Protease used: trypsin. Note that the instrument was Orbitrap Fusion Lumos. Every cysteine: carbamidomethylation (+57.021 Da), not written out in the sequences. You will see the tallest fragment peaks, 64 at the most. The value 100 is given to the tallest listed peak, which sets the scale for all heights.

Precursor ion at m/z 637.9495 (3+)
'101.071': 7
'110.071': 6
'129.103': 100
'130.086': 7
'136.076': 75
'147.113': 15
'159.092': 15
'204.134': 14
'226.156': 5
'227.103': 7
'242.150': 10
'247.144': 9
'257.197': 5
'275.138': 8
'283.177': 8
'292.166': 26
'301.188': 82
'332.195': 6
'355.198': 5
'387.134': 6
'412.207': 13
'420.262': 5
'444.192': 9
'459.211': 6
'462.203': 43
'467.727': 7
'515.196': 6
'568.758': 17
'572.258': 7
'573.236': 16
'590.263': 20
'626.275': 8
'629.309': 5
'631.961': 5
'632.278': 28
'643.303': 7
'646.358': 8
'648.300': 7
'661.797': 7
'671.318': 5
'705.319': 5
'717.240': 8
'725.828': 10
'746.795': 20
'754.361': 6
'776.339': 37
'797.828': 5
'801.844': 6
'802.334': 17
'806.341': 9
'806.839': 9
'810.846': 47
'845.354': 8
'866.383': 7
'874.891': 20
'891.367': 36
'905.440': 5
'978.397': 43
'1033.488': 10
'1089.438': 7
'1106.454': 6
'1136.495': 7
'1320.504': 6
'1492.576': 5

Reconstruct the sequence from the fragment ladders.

A precursor at m/z 637.9495 with charge 3+ means a neutral mass of 1910.827 Da.

y ladder, starting at 19.018 for water plus a proton, read from the C-terminus:
y1 147.113: +128.095 = K
y2 204.134: +57.021 = G
y3 301.188: +97.054 = P
y5 590.263: +289.075 = a gap, perhaps C(+57.02) + E
y6 776.339: +186.076 = W
y7 891.367: +115.028 = D
y8 978.397: +87.030 = S
y9 1106.454: +128.057 = Q
y ion 1492.576: +386.122 = an unassigned stretch
Whole peptide (MH+) minus the last y ion: 419.26 = an unassigned stretch

In the b series, reading runs from the N-terminus and begins at a proton (1.007):
b2 292.166: +291.159 = a gap, perhaps K + Y
b3 420.262: +128.096 = K
b5 646.358: +226.096 = a gap, perhaps E + P
b ion 1136.495: +490.137 = an unassigned stretch

Joining the ladders at b 646.358 and y 1106.454: 160.03 = C(+57.02)

So far the sequence reads (291.159 Da)K(226.096 Da)CQSDW(289.075 Da)PGK, with masses in place of the unread parts.

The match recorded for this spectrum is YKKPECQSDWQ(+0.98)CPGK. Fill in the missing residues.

291.159 Da is YK, whose residues add up to 291.158.
226.096 Da is PE, whose residues add up to 226.095.
289.075 Da is Q(+0.98)C(+57.02), whose residues add up to 289.073.
The peptide's calculated mass is 1910.829 Da.

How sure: 95%
Fragment ions:
101.071,imm. Q
129.103,y1-H2O
130.086,y1-NH3
136.076,imm. Y
147.113,y1
159.092,imm. W
204.134,y2
226.156,internal KP
227.103,internal PE
257.197,internal KK
275.138,b2-NH3
283.177,y3-H2O
292.166,b2
301.188,y3
355.198,internal KPE
387.134,internal PEC
420.262,b3
444.192,y4-NH3
459.211,b7-NH3++
467.727,b7++
515.196,internal PECQ
568.758,b9++
573.236,y5-NH3
590.263,y5
632.278,prec-NH3+++
646.358,b5
661.797,b10++
746.795,y12++
776.339,y6
797.828,b12-NH3++
801.844,y13-H2O++
802.334,y13-NH3++
806.341,b12++
806.839,b12++ M+1
810.846,y13++
866.383,y14-NH3++
874.891,y14++
891.367,y7
978.397,y8
1089.438,y9-NH3
1106.454,y9
1136.495,b9
1492.576,y12